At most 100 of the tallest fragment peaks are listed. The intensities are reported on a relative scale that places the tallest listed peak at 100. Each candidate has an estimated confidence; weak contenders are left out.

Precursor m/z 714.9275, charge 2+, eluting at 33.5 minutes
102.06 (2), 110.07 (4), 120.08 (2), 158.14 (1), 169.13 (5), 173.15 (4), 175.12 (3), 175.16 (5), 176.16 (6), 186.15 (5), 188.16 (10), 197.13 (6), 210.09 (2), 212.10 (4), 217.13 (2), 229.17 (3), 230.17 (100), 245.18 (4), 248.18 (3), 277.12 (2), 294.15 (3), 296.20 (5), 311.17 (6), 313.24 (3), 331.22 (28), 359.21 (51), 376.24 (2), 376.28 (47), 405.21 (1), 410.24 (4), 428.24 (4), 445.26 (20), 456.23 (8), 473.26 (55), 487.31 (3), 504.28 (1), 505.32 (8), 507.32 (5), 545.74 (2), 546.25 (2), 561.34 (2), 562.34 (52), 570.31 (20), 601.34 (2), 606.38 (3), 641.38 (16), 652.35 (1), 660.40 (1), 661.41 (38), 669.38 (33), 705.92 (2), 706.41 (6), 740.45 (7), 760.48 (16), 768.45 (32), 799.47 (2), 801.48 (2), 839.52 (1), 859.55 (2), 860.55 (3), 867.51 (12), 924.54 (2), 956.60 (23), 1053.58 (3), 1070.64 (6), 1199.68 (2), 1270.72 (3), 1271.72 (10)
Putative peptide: [TMT6plex]-ENPVVVGEK[TMT6plex] (very high)
Intensity explained: 85%; Organism: Mus musculus
Fragment matches:
| m/z | ion |
|---|---|
| 376.28 | y1 |
| 505.32 | y2 |
| 562.34 | y3 |
| 661.41 | y4 |
| 760.48 | y5 |
| 859.55 | y6 |
| 956.60 | y7 |
| 1070.64 | y8 |
| 359.21 | b1 |
| 473.26 | b2 |
| 570.31 | b3 |
| 669.38 | b4 |
| 768.45 | b5 |
| 867.51 | b6 |
| 924.54 | b7 |
| 1053.58 | b8 |
| 487.31 | y2-H2O |
| 456.23 | b2-NH3 |
| 652.35 | b4-NH3 |
| 331.22 | a1 |
| 445.26 | a2 |
| 641.38 | a4 |
| 740.45 | a5 |
| 839.52 | a6 |
| 705.92 | prec-H2O++ |
| 706.41 | prec-NH3++ |
| 169.13 | internal PV-CO |
| 197.13 | internal PV |
| 212.10 | internal NP |
| 296.20 | internal PVV |
| 311.17 | internal NPV |
| 410.24 | internal NPVV |
| 102.06 | imm. E |
| 230.17 | cleaved tag |

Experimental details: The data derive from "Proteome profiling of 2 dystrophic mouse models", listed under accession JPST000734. The sample under study is from Mus musculus. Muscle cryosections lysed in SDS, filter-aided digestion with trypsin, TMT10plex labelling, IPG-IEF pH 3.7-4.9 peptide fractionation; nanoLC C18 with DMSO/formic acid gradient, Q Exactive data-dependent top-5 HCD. Sample conditions: strain: C57BL/6 background; material: tibialis anterior muscle; health: mixed: healthy and Duchenne muscular dystrophy models; multiplexed genotypes: wild type, mdx, mdx52 (3 mice each); fraction: IEF fraction 49. The proteins had been digested by trypsin. Recorded with HCD fragmentation (instrument: Q Exactive).